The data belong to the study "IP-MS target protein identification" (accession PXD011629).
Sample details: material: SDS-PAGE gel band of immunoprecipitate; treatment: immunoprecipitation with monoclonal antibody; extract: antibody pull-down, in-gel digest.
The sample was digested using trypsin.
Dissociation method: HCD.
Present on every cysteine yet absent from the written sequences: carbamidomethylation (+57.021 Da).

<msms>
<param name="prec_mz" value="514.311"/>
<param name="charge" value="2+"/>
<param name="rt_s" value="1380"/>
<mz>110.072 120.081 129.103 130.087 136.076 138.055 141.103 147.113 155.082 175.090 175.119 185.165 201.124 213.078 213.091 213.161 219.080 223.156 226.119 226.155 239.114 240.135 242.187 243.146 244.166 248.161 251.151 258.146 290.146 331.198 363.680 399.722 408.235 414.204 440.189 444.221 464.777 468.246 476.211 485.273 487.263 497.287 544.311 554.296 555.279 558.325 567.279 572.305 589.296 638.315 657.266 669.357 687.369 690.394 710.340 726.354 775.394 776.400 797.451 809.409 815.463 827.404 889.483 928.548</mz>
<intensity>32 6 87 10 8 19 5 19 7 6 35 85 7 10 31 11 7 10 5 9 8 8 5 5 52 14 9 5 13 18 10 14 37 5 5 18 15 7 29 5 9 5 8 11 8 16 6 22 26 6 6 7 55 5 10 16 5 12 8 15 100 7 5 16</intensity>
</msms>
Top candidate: VIKENLSPK
Probability correct: 99%
Other possibilities: none
Mods: none
Formula: C46H82N12O14
Calculated monoisotopic mass: 1026.6073 Da
Cleavages seen: 7 of 8
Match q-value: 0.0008
From protein: Extended synaptotagmin-2 (ESYT2, A0FGR8)
Species: Homo sapiens
Observed mass: 1026.607 Da
Residues whose order the peaks leave open: N5-L6
Peak identities:
* 815.463 = y7+
* 129.103 = y1-H2O+
* 185.165 = a2+
* 687.369 = y6+
* 244.166 = y2+
* 408.235 = y7++
* 147.113 = y1+
* 331.198 = y3+
* 558.325 = y5+
* 928.548 = y8+
* 464.777 = y8++
* 399.722 = y7-NH3++
* 213.161 = b2+
* 130.087 = y1-NH3+
* 226.155 = y2-H2O+
* 240.135 = int KE-H2O
* 797.451 = y7-H2O+
* 669.357 = y6-H2O+
* 201.124 = int LS
* 242.187 = int IK
* 485.273 = int IKEN
* 258.146 = int KE